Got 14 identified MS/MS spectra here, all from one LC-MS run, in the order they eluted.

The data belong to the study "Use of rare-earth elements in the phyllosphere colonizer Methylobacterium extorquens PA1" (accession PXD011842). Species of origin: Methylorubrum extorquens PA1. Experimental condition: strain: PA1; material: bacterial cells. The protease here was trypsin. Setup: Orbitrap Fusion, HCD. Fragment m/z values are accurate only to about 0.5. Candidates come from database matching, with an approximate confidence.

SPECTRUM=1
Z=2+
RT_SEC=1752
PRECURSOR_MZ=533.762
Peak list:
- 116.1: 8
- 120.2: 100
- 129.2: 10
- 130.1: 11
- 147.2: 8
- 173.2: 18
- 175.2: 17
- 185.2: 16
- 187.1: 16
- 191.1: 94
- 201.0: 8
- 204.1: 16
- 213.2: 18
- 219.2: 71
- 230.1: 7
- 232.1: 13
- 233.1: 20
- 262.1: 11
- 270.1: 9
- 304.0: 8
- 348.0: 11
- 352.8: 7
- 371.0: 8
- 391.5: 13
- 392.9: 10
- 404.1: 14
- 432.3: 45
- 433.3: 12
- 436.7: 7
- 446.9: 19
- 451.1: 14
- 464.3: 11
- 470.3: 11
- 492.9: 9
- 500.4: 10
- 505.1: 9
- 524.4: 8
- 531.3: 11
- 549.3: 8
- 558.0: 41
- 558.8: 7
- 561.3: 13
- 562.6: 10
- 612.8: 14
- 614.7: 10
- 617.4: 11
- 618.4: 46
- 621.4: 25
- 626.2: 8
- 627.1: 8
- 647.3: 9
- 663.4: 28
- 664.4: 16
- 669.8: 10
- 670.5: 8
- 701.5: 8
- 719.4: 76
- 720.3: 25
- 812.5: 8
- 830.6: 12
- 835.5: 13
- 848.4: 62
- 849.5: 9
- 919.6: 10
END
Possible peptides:
#1 FAETGEGLSR (99%)
Calculated monoisotopic mass: 1065.5091 Da
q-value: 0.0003
Identified fragments: 175.2 [y(1)]; 191.1 [a(2)]; 201.0 [b(2)-H2O]; 219.2 [b(2)]; 262.1 [y(2)]; 432.3 [y(4)]; 433.3 [y(4) iso1]; 561.3 [y(5)]; 618.4 [y(6)]; 701.5 [y(7)-H2O]; 719.4 [y(7)]; 720.3 [y(7) iso1]; 848.4 [y(8)]; 849.5 [y(8) iso1]; 919.6 [y(9)]

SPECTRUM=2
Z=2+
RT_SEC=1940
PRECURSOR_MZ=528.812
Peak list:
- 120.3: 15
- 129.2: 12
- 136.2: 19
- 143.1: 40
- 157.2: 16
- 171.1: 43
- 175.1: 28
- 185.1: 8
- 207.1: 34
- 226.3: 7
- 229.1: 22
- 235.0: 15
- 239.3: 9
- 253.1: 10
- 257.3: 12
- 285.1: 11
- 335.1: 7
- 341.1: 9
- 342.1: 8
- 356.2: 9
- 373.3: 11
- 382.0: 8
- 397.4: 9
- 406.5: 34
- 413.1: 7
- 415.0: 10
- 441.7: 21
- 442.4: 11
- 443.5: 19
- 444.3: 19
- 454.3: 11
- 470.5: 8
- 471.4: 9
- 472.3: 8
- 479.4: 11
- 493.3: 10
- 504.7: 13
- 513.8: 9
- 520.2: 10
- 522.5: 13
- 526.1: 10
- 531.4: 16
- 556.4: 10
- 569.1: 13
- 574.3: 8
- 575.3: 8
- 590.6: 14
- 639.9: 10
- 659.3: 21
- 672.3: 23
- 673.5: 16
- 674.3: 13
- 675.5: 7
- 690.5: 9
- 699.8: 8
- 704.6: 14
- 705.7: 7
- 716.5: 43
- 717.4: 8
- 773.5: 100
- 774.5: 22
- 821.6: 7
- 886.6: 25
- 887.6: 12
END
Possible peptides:
#1 VAIGGQSAVVR (99%)
Calculated monoisotopic mass: 1055.6087 Da
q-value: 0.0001
Identified fragments: 143.1 [a(2)]; 157.2 [y(1)-H2O]; 171.1 [b(2)]; 175.1 [y(1)]; 341.1 [b(4)]; 356.2 [y(3)-NH3]; 373.3 [y(3)]; 470.5 [y(10)-H2O^2]; 479.4 [y(10)^2]; 531.4 [y(5)]; 659.3 [y(6)]; 716.5 [y(7)]; 717.4 [y(7) iso1]; 773.5 [y(8)]; 774.5 [y(8) iso1]; 886.6 [y(9)]; 887.6 [y(9) iso1]

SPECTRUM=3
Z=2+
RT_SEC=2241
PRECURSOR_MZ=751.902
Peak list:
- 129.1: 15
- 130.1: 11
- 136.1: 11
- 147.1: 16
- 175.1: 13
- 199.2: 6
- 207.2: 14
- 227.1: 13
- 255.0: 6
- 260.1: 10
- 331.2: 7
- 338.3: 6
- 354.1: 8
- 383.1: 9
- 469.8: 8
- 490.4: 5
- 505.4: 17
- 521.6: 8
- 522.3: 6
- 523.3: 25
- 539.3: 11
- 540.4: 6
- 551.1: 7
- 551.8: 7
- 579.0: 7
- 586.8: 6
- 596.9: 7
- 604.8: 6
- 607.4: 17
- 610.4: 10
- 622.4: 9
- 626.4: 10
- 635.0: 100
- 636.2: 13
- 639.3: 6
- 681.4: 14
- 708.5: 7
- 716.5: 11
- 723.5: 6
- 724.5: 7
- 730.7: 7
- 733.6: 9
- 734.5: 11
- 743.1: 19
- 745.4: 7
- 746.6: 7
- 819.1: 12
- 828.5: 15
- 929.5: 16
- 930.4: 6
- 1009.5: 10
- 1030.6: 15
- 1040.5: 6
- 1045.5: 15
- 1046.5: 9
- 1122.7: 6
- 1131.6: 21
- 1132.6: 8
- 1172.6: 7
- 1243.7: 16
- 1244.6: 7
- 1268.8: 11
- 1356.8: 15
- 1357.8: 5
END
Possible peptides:
#1 AYPELGRENAAALK (99%)
Calculated monoisotopic mass: 1501.7889 Da
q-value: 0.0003
Identified fragments: 129.1 [y(1)-H2O]; 136.1 [immonium Y]; 147.1 [y(1)]; 207.2 [a(2)]; 331.2 [y(3)]; 622.4 [b(12)^2]; 635.0 [y(12)^2]; 716.5 [y(7)]; 743.1 [p-H2O^2]; 929.5 [y(9)]; 930.4 [y(9) iso1]; 1030.6 [b(9)]; 1172.6 [b(11)]; 1243.7 [b(12)]; 1244.6 [b(12) iso1]; 1268.8 [y(12)]; 1356.8 [b(13)]; 1357.8 [b(13) iso1]

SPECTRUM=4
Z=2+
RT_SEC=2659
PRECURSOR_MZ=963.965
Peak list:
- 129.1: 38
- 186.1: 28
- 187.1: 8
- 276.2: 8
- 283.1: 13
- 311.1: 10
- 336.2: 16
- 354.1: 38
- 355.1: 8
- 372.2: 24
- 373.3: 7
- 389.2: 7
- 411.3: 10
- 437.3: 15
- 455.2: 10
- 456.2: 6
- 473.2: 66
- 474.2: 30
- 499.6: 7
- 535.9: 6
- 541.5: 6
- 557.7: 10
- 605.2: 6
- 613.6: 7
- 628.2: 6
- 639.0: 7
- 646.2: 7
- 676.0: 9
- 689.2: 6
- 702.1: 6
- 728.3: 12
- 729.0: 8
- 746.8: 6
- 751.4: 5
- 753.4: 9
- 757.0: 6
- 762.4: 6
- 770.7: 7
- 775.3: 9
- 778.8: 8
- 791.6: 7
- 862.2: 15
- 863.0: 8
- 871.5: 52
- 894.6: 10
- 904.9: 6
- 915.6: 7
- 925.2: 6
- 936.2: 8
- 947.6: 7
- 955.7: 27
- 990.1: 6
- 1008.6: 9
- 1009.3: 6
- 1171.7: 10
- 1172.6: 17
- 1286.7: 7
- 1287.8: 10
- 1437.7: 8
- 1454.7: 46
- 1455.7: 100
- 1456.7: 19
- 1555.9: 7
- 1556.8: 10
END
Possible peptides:
#1 ADGKTPADYNYNVEITR (99%)
Calculated monoisotopic mass: 1925.9119 Da
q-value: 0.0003
Identified fragments: 187.1 [b(2)]; 276.2 [y(2)]; 354.1 [b(4)-H2O]; 372.2 [b(4)]; 373.3 [b(4) iso1]; 389.2 [y(3)]; 455.2 [b(5)-H2O]; 473.2 [b(5)]; 894.6 [y(7)]; 1008.6 [y(8)]; 1171.7 [y(9)]; 1286.7 [y(10)]; 1437.7 [y(12)-NH3]; 1454.7 [y(12)]; 1555.9 [y(13)]

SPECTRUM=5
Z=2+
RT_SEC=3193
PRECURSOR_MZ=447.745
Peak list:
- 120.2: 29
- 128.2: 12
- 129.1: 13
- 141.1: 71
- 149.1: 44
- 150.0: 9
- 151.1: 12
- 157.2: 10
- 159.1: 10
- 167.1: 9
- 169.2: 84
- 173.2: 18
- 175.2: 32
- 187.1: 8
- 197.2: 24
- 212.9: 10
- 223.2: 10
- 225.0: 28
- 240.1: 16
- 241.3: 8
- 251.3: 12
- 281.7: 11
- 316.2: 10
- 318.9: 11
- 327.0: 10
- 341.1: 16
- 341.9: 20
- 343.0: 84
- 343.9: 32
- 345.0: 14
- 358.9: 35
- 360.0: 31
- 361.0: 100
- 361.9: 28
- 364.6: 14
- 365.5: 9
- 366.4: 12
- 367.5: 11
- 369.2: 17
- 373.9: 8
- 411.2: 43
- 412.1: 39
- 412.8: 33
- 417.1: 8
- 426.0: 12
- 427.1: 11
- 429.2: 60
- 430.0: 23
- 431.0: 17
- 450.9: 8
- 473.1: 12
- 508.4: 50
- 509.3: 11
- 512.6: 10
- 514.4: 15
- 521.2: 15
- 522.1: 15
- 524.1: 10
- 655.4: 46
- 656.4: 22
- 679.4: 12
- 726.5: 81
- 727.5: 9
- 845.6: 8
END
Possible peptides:
#1 APAFFSVR (99%)
Calculated monoisotopic mass: 893.4759 Da
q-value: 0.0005
Identified fragments: 120.2 [immonium F]; 141.1 [a(2)]; 151.1 [b(2)-H2O]; 157.2 [y(1)-H2O]; 169.2 [b(2)]; 175.2 [y(1)]; 240.1 [b(3)]; 369.2 [b(4)-H2O]; 508.4 [y(4)]; 509.3 [y(4) iso1]; 655.4 [y(5)]; 656.4 [y(5) iso1]; 726.5 [y(6)]; 727.5 [y(6) iso1]

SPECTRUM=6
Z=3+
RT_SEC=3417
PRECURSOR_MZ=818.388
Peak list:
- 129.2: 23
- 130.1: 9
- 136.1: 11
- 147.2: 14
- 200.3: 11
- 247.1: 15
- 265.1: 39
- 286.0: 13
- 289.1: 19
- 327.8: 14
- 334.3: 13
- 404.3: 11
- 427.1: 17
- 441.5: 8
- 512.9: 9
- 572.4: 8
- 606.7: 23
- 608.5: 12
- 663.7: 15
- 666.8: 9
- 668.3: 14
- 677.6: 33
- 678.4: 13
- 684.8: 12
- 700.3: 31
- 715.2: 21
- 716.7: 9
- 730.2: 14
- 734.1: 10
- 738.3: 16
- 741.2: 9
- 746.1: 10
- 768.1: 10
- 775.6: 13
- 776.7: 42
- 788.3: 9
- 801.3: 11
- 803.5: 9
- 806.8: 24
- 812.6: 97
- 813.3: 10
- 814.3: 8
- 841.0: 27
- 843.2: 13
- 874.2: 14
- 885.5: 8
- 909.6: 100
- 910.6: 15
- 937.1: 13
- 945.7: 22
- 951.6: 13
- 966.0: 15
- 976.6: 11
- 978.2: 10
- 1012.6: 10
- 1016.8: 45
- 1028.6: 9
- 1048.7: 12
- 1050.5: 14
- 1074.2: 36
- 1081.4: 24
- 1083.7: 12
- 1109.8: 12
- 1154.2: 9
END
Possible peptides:
#1 EYETIHQALERDNFMTADAAK (99%)
Calculated monoisotopic mass: 2452.1329 Da
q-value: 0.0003
Identified fragments: 129.2 [y(1)-H2O]; 136.1 [immonium Y]; 147.2 [y(1)]; 265.1 [a(2)]; 289.1 [y(3)]; 404.3 [y(4)]; 684.8 [y(12)^2]; 775.6 [y(20)^3]; 776.7 [y(14)^2]; 812.6 [p-H2O^3]; 841.0 [y(15)^2]; 874.2 [b(14)^2]; 909.6 [y(16)^2]; 966.0 [y(17)^2]; 1016.8 [y(18)^2]; 1074.2 [b(18)-H2O^2]; 1081.4 [y(19)^2]

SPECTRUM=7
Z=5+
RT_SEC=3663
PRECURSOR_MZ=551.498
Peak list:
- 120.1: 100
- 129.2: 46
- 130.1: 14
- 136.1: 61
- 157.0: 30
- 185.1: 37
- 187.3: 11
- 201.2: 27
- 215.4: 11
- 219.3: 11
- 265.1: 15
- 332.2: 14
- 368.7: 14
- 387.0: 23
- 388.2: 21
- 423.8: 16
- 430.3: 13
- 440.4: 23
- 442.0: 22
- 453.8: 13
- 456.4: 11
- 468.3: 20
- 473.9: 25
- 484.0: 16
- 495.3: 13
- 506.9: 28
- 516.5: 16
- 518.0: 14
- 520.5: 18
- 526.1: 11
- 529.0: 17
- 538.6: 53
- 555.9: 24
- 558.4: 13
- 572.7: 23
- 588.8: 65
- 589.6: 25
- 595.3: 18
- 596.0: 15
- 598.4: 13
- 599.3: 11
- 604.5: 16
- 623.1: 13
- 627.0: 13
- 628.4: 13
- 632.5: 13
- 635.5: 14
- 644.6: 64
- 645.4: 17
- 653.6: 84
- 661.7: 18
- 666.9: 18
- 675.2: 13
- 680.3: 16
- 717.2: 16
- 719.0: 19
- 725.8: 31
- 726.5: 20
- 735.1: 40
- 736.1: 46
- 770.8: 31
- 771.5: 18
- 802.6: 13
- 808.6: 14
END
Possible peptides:
#1 LAEGEQKPLTFAYETETKITDKIK (99%)
Calculated monoisotopic mass: 2752.4535 Da
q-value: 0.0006
Identified fragments: 120.1 [immonium F]; 129.2 [y(1)-H2O]; 136.1 [immonium Y]; 157.0 [a(2)]; 185.1 [b(2)]; 484.0 [b(9)^2]; 538.6 [y(9)^2]; 588.8 [y(10)^2]; 604.5 [y(5)]; 628.4 [b(6)]; 653.6 [y(11)^2]; 735.1 [y(12)^2]; 770.8 [y(13)^2]

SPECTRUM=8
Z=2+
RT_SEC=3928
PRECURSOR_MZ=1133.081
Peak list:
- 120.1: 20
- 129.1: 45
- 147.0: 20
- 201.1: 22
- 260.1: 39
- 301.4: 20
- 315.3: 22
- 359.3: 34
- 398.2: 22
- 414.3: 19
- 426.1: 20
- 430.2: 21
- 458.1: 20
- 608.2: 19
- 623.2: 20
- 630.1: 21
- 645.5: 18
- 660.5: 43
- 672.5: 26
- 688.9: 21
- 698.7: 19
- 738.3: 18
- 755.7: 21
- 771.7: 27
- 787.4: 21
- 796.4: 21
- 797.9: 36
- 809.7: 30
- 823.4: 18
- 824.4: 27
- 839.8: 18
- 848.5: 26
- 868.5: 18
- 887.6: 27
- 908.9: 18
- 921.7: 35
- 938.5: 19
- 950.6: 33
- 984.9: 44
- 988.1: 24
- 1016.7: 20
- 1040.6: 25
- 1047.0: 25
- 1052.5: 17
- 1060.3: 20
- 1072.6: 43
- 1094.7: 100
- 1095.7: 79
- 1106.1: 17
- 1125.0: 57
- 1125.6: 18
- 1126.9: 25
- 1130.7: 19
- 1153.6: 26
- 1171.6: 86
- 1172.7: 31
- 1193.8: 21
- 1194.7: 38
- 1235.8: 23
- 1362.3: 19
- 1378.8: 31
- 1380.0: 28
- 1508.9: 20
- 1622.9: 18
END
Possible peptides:
#1 WTQEVNEGKVPAEQYFVLK (90%)
Calculated monoisotopic mass: 2264.1477 Da
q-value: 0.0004
Identified fragments: 120.1 [immonium F]; 129.1 [y(1)-H2O]; 147.0 [y(1)]; 260.1 [y(2) or a(2)]; 359.3 [y(3)]; 398.2 [b(3)-H2O]; 887.6 [b(7)]; 1060.3 [b(18)^2]; 1072.6 [b(9)]; 1094.7 [y(9)]; 1095.7 [y(9) iso1]; 1125.0 [p-NH3^2]; 1153.6 [b(10)-H2O]; 1171.6 [b(10)]; 1172.7 [b(10) iso1]; 1193.8 [y(10)]; 1378.8 [y(12)]

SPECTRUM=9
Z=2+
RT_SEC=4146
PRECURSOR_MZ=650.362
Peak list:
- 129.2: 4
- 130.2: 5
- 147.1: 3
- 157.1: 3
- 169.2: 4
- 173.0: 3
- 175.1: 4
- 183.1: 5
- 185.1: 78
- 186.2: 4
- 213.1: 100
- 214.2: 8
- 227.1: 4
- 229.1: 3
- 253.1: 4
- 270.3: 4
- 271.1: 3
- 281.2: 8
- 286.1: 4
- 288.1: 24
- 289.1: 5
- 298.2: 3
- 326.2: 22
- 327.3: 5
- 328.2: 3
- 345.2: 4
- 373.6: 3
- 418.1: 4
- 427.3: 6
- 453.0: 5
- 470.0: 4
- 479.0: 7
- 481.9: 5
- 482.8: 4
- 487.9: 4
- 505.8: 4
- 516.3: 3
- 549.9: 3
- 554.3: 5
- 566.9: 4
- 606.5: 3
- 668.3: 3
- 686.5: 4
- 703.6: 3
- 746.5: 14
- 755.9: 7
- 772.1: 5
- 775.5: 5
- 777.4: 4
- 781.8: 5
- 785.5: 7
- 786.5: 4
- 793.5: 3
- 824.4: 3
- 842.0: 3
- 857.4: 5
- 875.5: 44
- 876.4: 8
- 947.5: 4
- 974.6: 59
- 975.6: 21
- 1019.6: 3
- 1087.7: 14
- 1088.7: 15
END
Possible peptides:
#1 VLIVEDDIDIR (99%)
Calculated monoisotopic mass: 1298.7082 Da
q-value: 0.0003
Identified fragments: 157.1 [y(1)-H2O]; 175.1 [y(1)]; 185.1 [a(2)]; 213.1 [b(2)]; 288.1 [y(2)]; 298.2 [a(3)]; 326.2 [b(3)]; 516.3 [y(4)]; 554.3 [b(5)]; 746.5 [y(6)]; 857.4 [y(7)-H2O]; 875.5 [y(7)]; 876.4 [y(7) iso1]; 974.6 [y(8)]; 975.6 [y(8) iso1]; 1087.7 [y(9)]

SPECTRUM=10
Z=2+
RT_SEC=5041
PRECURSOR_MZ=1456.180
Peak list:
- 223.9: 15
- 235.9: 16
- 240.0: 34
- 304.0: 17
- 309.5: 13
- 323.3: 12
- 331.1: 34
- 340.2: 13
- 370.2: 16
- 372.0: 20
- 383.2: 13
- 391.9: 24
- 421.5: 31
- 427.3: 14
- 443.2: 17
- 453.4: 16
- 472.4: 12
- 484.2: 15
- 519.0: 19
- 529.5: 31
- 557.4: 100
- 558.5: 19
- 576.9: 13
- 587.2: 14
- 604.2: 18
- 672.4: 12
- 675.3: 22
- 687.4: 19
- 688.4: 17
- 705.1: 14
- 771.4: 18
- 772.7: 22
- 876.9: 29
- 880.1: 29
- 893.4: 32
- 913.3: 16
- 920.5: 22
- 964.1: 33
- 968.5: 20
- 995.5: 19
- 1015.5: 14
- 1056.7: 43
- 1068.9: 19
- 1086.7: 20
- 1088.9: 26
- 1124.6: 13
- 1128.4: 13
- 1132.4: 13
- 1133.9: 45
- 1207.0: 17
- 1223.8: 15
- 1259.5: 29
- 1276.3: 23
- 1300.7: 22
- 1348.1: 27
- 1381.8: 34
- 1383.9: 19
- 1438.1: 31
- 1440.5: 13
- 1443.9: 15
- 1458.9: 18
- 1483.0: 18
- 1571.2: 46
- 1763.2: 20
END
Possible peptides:
#1 SAGTATDTTDLDSFFSAHLAETDPEIAK (90%)
Calculated monoisotopic mass: 2910.3407 Da
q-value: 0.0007
Identified fragments: 331.1 [y(3)]; 370.2 [b(5)-H2O]; 557.4 [y(5)]; 558.5 [y(5) iso1]; 604.2 [b(7)]; 672.4 [y(6)]; 687.4 [b(8)-H2O]; 893.4 [a(10)]; 1086.7 [y(10)]; 1223.8 [y(11)]; 1381.8 [y(13)]; 1383.9 [b(14)]

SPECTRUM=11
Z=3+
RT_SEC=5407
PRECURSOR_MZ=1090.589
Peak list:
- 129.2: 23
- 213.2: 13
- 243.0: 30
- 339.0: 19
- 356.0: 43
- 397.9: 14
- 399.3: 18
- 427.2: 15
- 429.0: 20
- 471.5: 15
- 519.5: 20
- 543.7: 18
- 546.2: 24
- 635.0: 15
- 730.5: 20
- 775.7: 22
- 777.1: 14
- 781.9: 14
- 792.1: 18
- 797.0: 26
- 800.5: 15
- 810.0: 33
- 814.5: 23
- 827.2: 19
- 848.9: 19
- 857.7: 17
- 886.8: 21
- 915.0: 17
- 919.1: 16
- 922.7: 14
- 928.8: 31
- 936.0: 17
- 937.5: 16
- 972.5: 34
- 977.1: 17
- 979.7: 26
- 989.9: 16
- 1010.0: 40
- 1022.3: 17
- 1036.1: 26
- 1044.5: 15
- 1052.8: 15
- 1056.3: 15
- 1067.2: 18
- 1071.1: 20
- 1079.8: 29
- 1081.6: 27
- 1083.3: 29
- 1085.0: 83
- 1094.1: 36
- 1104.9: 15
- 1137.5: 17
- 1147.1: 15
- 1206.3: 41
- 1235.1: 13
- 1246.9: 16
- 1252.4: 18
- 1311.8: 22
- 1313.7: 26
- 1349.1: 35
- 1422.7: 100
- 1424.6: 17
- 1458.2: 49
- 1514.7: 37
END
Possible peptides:
#1 NQIAFADVILLNKSDLVSGADLDRVEGQIR (90%)
Calculated monoisotopic mass: 3268.7416 Da
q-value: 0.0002
Identified fragments: 243.0 [b(2)]; 339.0 [b(3)-NH3]; 356.0 [b(3)]; 399.3 [y(3)-NH3 or a(4)]; 427.2 [b(4)]; 814.5 [y(15)^2]; 919.1 [b(17)-H2O^2]; 972.5 [y(8) or b(9)]; 979.7 [y(18)^2]; 1010.0 [y(28)^3]; 1052.8 [y(29)^3]; 1206.3 [y(22)^2]; 1349.1 [y(25)^2]; 1422.7 [y(26)^2]; 1458.2 [y(27)^2]; 1514.7 [y(14)]

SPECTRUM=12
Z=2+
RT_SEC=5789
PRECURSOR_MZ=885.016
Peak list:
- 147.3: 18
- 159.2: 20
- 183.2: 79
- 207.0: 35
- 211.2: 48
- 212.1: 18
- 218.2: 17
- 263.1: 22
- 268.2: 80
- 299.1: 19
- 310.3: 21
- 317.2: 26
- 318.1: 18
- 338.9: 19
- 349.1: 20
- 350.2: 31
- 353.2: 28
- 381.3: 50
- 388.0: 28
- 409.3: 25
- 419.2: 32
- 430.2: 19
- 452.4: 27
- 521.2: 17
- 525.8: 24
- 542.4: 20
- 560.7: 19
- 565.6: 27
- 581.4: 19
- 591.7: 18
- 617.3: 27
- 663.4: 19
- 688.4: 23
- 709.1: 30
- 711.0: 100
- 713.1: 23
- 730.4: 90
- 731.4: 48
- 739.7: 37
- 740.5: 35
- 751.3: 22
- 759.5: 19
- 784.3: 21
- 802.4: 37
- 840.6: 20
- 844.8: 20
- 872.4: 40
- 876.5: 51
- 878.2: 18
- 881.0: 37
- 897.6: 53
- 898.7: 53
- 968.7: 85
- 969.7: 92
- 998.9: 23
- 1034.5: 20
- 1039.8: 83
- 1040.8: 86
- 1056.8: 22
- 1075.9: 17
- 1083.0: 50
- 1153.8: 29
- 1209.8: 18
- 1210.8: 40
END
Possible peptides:
#1 SFDPIGLAAGTPIVIVAK (99%)
Calculated monoisotopic mass: 1768.0135 Da
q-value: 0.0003
Identified fragments: 147.3 [y(1)]; 207.0 [a(2)]; 218.2 [y(2)]; 299.1 [y(3)-H2O]; 317.2 [y(3)]; 350.2 [b(3)]; 430.2 [y(4)]; 542.4 [b(5)-H2O]; 617.3 [b(6)]; 730.4 [b(7)]; 731.4 [b(7) iso1]; 739.7 [y(7)]; 840.6 [y(8)]; 872.4 [b(9)]; 876.5 [p-H2O^2]; 897.6 [y(9)]; 968.7 [y(10)]; 1039.8 [y(11)]; 1209.8 [y(13)]

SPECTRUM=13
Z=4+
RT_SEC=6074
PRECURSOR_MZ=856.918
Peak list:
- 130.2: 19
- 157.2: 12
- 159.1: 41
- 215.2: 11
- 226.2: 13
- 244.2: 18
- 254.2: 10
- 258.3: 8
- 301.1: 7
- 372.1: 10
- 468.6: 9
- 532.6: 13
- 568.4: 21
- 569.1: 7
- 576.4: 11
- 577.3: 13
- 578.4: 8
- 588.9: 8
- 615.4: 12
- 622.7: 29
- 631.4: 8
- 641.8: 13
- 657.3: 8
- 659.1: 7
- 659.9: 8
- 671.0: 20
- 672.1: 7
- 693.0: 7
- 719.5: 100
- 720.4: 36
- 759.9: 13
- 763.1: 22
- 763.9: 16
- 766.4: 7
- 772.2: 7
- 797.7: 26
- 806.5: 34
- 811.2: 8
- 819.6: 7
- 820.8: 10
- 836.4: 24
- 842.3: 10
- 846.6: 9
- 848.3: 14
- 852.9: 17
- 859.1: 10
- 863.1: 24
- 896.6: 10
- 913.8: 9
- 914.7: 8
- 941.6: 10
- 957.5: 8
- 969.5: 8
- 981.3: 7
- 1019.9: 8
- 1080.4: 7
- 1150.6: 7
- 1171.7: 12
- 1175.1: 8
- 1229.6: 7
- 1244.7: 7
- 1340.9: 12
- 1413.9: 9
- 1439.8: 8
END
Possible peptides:
#1 AADNPWGEGATTLEWTLSSPPPFHQFETLPK (90%)
Calculated monoisotopic mass: 3423.6412 Da
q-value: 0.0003
Identified fragments: 159.1 [immonium W]; 244.2 [y(2)]; 258.3 [b(3)]; 622.7 [y(10)^2]; 671.0 [y(11)^2]; 719.5 [y(12)^2]; 763.1 [y(13)^2]; 806.5 [y(14)^2]; 819.6 [y(21)^3]; 842.3 [b(16)-H2O^2]; 852.9 [p-H2O^4]; 863.1 [y(15)^2]; 913.8 [y(16)^2]; 969.5 [b(10)]; 1171.7 [b(12)]; 1340.9 [y(11)]; 1413.9 [b(14)]

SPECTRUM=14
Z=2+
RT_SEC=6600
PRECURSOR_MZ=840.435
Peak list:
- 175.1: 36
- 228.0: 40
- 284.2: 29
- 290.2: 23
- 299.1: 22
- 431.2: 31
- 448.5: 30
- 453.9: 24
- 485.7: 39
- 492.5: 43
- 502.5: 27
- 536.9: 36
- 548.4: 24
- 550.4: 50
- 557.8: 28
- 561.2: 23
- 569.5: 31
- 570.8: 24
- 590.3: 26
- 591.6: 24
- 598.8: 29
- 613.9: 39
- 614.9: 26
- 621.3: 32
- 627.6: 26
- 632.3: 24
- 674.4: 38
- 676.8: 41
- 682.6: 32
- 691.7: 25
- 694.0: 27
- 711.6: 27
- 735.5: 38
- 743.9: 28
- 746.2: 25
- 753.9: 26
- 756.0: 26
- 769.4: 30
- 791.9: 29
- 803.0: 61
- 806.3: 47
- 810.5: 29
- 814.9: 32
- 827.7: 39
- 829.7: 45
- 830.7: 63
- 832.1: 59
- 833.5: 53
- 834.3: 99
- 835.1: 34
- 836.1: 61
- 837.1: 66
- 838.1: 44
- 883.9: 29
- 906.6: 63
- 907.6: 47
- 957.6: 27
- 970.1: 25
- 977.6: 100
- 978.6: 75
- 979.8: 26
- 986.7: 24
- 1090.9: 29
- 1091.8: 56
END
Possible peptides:
#1 GGIAC[Carbamidomethyl]MLAATLAFLDR (99%)
Calculated monoisotopic mass: 1678.8535 Da
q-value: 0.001
Identified fragments: 175.1 [y(1)]; 228.0 [b(3)]; 290.2 [y(2)]; 299.1 [b(4)]; 453.9 [y(8)^2]; 550.4 [y(4)]; 590.3 [b(6)]; 621.3 [y(5)]; 691.7 [y(12)^2]; 906.6 [y(8)]; 907.6 [y(8) iso1]; 977.6 [y(9)]; 978.6 [y(9) iso1]; 1090.9 [y(10)]